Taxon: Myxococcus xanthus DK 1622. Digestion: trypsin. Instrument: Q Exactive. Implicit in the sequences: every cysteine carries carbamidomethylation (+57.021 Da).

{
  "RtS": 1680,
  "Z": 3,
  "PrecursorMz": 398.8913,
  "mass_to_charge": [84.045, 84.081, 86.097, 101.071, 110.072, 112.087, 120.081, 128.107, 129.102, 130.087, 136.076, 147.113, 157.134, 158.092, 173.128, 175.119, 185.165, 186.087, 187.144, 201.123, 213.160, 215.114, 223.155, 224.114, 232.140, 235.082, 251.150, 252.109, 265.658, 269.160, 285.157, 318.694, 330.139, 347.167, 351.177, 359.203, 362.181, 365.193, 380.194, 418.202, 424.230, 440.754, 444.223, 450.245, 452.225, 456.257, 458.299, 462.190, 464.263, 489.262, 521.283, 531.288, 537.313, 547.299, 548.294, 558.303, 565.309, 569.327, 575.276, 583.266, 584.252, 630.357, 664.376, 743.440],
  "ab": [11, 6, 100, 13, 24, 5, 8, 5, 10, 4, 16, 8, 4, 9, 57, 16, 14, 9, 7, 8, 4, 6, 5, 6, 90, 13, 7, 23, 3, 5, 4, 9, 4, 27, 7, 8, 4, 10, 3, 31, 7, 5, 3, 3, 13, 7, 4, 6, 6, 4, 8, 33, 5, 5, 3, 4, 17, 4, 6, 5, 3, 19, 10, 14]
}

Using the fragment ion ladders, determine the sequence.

The precursor sits at m/z 398.8913 with charge 3+, so the neutral mass is 1193.652 Da.

The y ladder begins at 19.018 (water plus a proton) and is read from the C-terminus:
y1 175.119: +156.101 = R
y2 232.140: +57.021 = G
y3 347.167: +115.027 = D
y4 418.202: +71.035 = A
y5 531.288: +113.086 = L/I
y6 630.357: +99.069 = V
y7 743.440: +113.083 = L/I
Taking the last y ion from MH+ leaves 451.22 = residues left unassigned

b ladder from the N-terminus, baseline proton = 1.007:
b2 201.123: +200.116 = possibly L/I + S, or T + V (order not shown)
b4 452.225: +251.102 = possibly H + N (order not shown)
b5 565.309: +113.084 = L/I
b6 664.376: +99.067 = V

So far the sequence reads <200.116><251.102>LVLADGR, with masses in place of the unread parts. Mass does not tell L from I, so L stands for either.

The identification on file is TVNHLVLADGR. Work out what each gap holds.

200.116 = TV (calculated 200.116)
251.102 = NH (calculated 251.102)
Its calculated mass is 1193.652 Da, and the precursor gives 1193.652.

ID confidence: 0.99
Assigned peaks: {"y1": 175.119, "y2": 232.140, "y3": 347.167, "y4": 418.202, "y5": 531.288, "y6": 630.357, "y7": 743.440, "y8^2+": 440.754, "b2": 201.123, "b4": 452.225, "b5": 565.309, "b6": 664.376, "y1-17": 158.092, "y2-17": 215.114, "y3-17": 330.139, "y9-17^2+": 489.262, "a2": 173.128, "a4": 424.230, "a5": 537.313, "internal LV-28": 185.165, "internal LV": 213.160, "internal HL-28": 223.155, "internal NH-28": 224.114, "internal HL": 251.150, "internal NH": 252.109, "internal VNH": 351.177, "internal NHL": 365.193, "internal VNHL": 464.263, "immonium L/I": 86.097, "immonium H": 110.072, "immonium R-17": 112.087}